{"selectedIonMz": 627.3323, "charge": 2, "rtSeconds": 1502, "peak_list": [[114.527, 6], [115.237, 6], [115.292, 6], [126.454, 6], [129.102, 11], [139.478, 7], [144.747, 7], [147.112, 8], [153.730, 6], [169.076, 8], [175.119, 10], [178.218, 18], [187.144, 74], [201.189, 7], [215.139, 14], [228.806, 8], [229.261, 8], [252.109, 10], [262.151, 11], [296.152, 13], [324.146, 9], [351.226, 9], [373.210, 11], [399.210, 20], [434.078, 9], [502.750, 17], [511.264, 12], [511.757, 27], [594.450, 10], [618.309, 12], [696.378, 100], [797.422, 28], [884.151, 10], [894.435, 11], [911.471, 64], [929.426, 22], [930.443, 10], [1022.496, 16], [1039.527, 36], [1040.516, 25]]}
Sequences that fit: {"TLQNTPSLHSR": "99%"}
Formula: C52H88N18O18
Error: -1.9 ppm
Matched intensity: 60%
Taxon: Homo sapiens
Neutral mass: 1252.650 Da
Labelled peaks: {"175.119": "y1", "262.151": "y2", "399.210": "y3", "696.378": "y6", "797.422": "y7", "911.471": "y8", "1039.527": "y9", "215.139": "b2", "894.435": "y8-17", "1022.496": "y9-17", "511.264": "y9-18^2", "511.757": "y9-17^2", "187.144": "a2"}

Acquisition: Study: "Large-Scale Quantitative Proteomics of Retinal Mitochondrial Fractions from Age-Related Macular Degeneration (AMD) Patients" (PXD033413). Sample source (organism): Homo sapiens. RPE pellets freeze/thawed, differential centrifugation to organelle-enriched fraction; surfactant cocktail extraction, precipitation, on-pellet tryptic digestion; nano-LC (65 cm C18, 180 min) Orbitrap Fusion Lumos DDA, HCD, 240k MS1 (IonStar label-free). Experimental condition: material: retinal pigment epithelium, organelle-enriched fraction; clinical group: no AMD (Minnesota Grading System stage 1). Digestion: trypsin. Data acquired on Orbitrap Fusion Lumos.